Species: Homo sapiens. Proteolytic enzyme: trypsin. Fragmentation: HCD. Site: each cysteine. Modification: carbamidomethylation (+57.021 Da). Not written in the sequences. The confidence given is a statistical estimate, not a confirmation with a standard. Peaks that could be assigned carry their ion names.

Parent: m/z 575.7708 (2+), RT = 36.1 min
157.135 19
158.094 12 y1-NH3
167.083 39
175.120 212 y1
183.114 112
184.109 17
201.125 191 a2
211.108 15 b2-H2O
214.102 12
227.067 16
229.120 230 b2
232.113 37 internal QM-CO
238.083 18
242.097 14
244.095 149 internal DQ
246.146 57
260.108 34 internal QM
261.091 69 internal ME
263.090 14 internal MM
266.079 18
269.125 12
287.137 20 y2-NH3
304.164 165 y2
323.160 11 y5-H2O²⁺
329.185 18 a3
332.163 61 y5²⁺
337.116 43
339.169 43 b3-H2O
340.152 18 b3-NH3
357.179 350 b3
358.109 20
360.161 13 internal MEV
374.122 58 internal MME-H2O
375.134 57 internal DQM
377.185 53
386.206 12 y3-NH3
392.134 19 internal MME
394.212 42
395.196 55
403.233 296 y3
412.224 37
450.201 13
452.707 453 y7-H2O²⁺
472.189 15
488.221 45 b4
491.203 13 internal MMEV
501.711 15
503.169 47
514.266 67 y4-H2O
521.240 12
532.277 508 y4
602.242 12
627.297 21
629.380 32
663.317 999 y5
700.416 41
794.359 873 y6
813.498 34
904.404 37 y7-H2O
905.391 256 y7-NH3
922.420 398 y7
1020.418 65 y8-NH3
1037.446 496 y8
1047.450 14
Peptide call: LDQMMEVER [secure, 99%]
Mods: none; Error: +9.7 ppm; Intensity explained: 88%; From protein: Cilia- and flagella-associated protein 45 (CFAP45, Q9UL16); Location: 228-236; Taxon: Homo sapiens; Observed mass: 1149.527 Da; Order not shown by the fragments: none